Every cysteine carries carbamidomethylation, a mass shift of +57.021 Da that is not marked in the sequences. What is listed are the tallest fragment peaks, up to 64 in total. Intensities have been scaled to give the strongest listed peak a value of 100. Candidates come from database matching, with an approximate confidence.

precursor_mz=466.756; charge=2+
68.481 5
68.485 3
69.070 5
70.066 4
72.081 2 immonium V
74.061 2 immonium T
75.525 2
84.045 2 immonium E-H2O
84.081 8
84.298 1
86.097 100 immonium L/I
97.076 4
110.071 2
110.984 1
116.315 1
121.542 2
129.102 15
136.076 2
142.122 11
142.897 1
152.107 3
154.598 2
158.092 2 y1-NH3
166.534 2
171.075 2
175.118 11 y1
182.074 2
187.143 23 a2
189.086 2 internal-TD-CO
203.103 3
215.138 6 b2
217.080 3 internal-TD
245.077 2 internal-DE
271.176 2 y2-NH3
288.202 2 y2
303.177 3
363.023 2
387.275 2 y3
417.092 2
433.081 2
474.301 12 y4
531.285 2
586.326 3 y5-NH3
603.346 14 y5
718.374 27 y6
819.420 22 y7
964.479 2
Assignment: ITDESVIR [0.99]
Modified residues: none | Chemical formula: C39H69N11O15 | Calculated monoisotopic mass: 931.4975 Da | Backbone bonds with an ion: 7 of 7 | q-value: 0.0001

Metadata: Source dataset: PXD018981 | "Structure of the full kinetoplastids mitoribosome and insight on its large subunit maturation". Organisms in this study: Leishmania tarentolae and Trypanosoma cruzi cruzi. Digestion: trypsin. Instrument: Q Exactive.